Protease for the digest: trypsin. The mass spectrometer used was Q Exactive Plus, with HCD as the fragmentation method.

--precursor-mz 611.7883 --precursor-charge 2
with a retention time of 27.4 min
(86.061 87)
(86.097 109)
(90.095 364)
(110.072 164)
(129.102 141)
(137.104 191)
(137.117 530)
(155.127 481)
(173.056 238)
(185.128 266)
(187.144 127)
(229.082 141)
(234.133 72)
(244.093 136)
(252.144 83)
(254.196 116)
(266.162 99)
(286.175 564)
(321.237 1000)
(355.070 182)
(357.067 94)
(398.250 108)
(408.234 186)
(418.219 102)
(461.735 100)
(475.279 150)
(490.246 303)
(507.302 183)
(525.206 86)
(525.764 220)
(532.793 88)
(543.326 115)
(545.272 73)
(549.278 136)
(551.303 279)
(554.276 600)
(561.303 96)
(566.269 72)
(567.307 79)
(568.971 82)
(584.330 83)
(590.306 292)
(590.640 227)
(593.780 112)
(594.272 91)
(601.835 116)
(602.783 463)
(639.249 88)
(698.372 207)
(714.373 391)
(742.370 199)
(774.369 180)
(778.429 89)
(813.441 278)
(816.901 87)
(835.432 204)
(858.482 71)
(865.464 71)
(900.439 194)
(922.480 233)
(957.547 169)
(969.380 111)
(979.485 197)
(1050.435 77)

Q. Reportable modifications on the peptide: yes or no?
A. Yes. The peptide carries the following: a heavy SILAC label on K12.

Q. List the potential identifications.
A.
1. DGAGSHNWGSVK[Label:13C(6)15N(2)] (99%)

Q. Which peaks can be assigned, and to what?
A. 110.072 = immonium H, 137.117 = y1-H2O, 155.127 = y1, 173.056 = b2, 244.093 = b3, 254.196 = y2, 398.250 = y4, 418.219 = y7++, 461.735 = y8++, 490.246 = y9++, 525.206 = b6, 525.764 = y10++, 545.272 = y11-H2O++, 554.276 = y11++, 567.307 = y5-NH3, 584.330 = y5, 602.783 = p-H2O++, 639.249 = b7, 698.372 = y6, 835.432 = y7, 969.380 = b10, 979.485 = y9, 1050.435 = b11-H2O

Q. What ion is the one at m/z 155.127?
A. m/z: 155.127 | Ion: y1 | Description: the last residue (K), charge 1+

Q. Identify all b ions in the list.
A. b2, b3, b6, b7 and b10.

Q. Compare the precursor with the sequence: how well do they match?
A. Theory gives m/z 611.7882; the error is then +0.2 ppm.

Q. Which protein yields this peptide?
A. LD07162p (vig, Q9V426), residues 239 to 250.